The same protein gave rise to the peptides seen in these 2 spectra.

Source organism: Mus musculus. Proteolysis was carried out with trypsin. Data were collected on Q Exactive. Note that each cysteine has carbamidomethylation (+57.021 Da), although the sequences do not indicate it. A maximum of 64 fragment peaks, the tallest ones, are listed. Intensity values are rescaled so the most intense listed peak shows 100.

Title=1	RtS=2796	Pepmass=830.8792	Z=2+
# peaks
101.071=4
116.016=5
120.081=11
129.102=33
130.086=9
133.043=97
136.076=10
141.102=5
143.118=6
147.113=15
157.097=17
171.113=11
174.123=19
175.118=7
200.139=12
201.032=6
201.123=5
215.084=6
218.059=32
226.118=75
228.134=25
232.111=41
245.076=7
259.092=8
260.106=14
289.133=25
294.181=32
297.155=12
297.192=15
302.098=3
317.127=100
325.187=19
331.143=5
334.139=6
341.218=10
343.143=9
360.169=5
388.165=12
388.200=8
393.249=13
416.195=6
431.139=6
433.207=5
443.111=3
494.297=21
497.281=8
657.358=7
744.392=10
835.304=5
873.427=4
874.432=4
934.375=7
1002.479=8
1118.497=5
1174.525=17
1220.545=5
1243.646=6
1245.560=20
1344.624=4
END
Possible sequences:
1) VGCVAGDEESYTVFK - 0.99
Fragment assignments: 147.113: y1, 294.181: y2, 393.249: y3, 494.297: y4, 657.358: y5, 744.392: y6, 873.427: y7, 1002.479: y8, 1174.525: y10, 1245.560: y11, 1344.624: y12, 157.097: b2, 317.127: b3, 416.195: b4, 130.086: y1-NH3, 129.102: a2, 289.133: a3, 388.200: a4, 228.134: internal VAG, 302.098: internal GDE, 331.143: internal CVA, 388.165: internal GCVA, 431.139: internal GDEE, 120.081: immonium F, 133.043: immonium C(cam), 136.076: immonium Y, 874.432: y7 isotope

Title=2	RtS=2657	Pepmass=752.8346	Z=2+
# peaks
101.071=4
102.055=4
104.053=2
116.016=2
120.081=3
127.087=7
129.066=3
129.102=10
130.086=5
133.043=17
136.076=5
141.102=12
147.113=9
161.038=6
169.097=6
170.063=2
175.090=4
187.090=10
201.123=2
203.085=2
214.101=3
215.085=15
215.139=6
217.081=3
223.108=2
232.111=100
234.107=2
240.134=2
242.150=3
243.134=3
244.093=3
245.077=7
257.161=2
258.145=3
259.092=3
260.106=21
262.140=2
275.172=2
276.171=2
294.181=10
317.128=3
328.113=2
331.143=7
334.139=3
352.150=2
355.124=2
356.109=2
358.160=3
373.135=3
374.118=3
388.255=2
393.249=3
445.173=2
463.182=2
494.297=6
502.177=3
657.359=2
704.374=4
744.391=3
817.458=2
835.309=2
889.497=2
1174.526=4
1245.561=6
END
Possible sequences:
1) CVAGDEESYTVFK - 0.99
Fragment assignments: 147.113: y1, 294.181: y2, 393.249: y3, 494.297: y4, 657.359: y5, 744.391: y6, 1174.526: y10, 1245.561: y11, 260.106: b2, 331.143: b3, 129.102: y1-H2O, 130.086: y1-NH3, 276.171: y2-H2O, 133.043: a1, 232.111: a2, 101.071: internal AG-CO, 129.066: internal AG, 201.123: internal TV, 217.081: internal ES, 244.093: internal AGD, 245.077: internal DE, 259.092: internal EE, 334.139: internal SYT-H2O, 352.150: internal SYT, 356.109: internal DEE-H2O, 373.135: internal AGDE, 374.118: internal DEE, 102.055: immonium E, 120.081: immonium F, 136.076: immonium Y

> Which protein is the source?
Creatine kinase M-type (Ckm, P07310).

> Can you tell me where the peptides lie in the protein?
VGCVAGDEESYTVFK (72-86), CVAGDEESYTVFK (74-86).

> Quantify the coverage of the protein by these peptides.
That is 15 of 381 residues, so 4%.